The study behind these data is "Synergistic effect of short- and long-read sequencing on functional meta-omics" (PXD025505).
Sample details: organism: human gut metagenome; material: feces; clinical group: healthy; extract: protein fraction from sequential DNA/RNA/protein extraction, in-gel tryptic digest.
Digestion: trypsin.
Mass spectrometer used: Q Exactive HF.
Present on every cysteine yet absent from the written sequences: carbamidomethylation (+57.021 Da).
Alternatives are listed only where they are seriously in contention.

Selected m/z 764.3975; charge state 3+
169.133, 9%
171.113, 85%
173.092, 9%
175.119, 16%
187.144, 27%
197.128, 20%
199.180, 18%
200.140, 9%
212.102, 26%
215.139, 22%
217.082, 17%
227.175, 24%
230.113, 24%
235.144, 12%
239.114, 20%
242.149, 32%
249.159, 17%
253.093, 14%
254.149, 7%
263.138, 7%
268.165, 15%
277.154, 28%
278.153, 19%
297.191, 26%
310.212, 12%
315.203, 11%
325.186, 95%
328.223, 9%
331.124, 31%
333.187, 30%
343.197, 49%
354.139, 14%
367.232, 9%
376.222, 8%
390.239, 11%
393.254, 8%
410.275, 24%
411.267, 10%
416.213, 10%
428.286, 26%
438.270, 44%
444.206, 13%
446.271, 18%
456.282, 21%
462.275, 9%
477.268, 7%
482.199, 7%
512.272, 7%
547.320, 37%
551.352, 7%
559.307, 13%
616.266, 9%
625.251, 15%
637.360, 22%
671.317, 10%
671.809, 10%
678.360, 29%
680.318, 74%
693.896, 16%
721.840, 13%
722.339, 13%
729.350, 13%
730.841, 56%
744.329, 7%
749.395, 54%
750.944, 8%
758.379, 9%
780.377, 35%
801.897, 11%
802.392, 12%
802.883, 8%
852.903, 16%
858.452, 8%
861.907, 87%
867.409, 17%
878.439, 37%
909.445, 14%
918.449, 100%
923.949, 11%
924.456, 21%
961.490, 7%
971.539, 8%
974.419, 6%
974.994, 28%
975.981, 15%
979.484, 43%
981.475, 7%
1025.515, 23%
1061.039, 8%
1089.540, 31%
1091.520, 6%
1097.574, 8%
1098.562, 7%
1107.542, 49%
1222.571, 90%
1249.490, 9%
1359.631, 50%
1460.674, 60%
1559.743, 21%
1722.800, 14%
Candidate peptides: {"LGATIIYVTHDQTEAMTLGTR": "firm"}
Modifications: none
Elemental formula: C99H163N27O33S
Monoisotopic mass: 2290.1627 Da
Share of listed intensity explained: 78%
Bond coverage: 19 of 20
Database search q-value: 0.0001
Order taken from the database: G19-T20
Identified fragments: 175.12 y1, 333.19 y3, 446.27 y4, 547.32 y5, 678.36 y6, 749.40 y7, 878.44 y8, 979.48 y9, 1107.54 y10, 1222.57 y11, 1359.63 y12, 680.32 y12++, 1460.67 y13, 730.84 y13++, 1559.74 y14, 780.38 y14++, 1722.80 y15, 861.91 y15++, 918.45 y16++, 974.99 y17++, 1025.52 y18++, 1061.04 y19++, 1089.54 y20++, 171.11 b2, 242.15 b3, 343.20 b4, 456.28 b5, 671.32 y12-H2O++, 671.81 y12-NH3++, 721.84 y13-H2O++, 852.90 y15-H2O++, 909.45 y16-H2O++, 325.19 b4-H2O, 438.27 b5-H2O, 551.35 b6-H2O, 315.20 a4, 428.29 a5, 173.09 AT internal, 187.14 TI-CO internal, 197.13 TI-H2O internal, 199.18 II-CO internal, 212.10 QT-H2O internal, 215.14 TI internal, 227.18 II internal, 230.11 QT internal, 235.14 YV-CO internal, 239.11 TH internal, 249.16 IY-CO internal, 253.09 HD internal, 263.14 YV internal, 277.15 IY internal, 310.21 TII-H2O internal, 328.22 TII internal, 354.14 THD internal, 376.22 IYV internal, 390.24 IIY internal, 477.27 IYVT internal, 482.20 THDQ internal, 722.34 y13-H2O++ iso1